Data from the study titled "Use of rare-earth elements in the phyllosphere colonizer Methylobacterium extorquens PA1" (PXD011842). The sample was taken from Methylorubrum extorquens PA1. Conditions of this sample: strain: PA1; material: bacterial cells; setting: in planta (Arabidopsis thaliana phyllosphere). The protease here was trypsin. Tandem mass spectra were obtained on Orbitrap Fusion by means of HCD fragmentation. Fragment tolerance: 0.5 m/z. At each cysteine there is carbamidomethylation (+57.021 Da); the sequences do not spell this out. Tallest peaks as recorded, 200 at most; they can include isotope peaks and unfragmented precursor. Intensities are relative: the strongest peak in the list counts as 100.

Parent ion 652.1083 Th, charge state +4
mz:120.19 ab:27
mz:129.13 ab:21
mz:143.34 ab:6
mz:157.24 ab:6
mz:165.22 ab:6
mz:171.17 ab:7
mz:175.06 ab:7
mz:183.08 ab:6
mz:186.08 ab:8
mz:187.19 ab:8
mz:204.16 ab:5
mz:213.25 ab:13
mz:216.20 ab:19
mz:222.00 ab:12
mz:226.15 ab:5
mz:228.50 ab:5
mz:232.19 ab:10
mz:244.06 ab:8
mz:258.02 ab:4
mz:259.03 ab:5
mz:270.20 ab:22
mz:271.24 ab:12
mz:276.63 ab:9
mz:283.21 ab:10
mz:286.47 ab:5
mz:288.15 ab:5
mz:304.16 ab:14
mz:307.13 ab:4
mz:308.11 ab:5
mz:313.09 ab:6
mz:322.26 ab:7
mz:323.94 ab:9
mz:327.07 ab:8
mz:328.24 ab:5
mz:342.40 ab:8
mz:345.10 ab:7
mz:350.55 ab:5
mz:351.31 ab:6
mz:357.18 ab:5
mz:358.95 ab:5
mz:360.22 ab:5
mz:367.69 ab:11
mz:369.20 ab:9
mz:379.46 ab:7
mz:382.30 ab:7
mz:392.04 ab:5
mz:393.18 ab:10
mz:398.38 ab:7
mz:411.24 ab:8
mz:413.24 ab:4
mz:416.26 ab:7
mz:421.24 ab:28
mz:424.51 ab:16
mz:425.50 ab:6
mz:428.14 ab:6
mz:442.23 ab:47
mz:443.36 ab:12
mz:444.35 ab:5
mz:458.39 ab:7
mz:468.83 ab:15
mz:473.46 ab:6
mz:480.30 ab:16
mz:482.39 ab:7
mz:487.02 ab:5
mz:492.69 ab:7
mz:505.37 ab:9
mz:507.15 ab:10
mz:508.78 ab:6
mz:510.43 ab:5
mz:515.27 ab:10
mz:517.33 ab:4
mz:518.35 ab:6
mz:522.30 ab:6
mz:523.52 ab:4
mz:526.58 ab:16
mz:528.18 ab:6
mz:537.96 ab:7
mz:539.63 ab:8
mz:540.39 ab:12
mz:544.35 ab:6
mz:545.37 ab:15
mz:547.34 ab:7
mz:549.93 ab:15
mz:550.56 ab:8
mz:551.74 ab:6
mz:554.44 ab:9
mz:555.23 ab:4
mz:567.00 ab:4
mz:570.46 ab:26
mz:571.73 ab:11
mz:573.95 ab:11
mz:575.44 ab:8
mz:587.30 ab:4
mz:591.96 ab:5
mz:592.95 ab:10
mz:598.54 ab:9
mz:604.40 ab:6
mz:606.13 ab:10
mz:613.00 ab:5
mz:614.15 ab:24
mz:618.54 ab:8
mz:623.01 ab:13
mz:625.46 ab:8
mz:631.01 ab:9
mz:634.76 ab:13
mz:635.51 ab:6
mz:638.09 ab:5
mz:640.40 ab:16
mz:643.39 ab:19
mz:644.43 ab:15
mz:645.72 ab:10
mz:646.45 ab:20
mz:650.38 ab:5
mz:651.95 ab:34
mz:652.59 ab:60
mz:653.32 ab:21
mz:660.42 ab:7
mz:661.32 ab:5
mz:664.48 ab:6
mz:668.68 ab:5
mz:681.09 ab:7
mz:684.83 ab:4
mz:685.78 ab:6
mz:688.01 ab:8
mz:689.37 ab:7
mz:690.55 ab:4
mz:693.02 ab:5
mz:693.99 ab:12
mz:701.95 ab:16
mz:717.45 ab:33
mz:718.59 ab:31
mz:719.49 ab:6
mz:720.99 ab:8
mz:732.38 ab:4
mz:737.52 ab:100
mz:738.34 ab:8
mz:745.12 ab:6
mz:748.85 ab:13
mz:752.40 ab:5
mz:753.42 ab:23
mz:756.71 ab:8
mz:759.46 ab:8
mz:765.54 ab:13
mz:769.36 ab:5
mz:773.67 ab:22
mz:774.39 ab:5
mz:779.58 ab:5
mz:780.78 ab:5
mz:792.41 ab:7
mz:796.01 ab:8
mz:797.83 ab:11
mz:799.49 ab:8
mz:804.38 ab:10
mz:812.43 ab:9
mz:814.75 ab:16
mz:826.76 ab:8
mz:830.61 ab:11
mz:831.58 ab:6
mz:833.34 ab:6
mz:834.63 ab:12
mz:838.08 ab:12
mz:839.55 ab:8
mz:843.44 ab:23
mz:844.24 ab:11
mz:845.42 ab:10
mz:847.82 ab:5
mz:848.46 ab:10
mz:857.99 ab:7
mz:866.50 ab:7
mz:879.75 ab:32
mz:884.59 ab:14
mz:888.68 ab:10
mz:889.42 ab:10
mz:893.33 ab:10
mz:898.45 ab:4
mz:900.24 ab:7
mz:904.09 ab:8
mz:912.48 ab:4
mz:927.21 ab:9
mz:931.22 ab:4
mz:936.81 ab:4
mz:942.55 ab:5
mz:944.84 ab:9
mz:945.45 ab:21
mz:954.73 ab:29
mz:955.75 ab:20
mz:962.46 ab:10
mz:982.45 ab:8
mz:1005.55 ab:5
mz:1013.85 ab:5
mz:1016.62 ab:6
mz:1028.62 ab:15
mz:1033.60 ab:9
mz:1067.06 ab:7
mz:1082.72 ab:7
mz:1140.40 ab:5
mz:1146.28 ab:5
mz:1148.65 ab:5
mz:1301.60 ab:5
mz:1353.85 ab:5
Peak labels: 120.19 [imm F] | 157.24 [y1-H2O] | 232.19 [y2] | 270.20 [b3-NH3] | 442.23 [y4] | 443.36 [y4 isotope] | 526.58 [b10++] | 570.46 [y5 or b6] | 688.01 [b13++] | 717.45 [y6] | 773.67 [b16++] | 826.76 [y16++] | 830.61 [y7] | 831.58 [y7 isotope] | 838.08 [b17++] | 839.55 [b8] | 879.75 [b18-H2O++] | 888.68 [b18++] | 954.73 [b9] | 955.75 [b9 isotope]
Shortlist:
#1 GKTVAIRLDPPPEGGGETLFQPIGR: 0.99
Mods: none
Formula: C116H189N33O35
Calculated monoisotopic mass: 2604.4024 Da
Bond coverage: 10 of 24
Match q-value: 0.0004
Taxon: Methylorubrum extorquens
Precursor neutral mass: 2604.404 Da
Order taken from the database: G1-L8, P11-E13, F20-Q21, P22-I23, G24-R25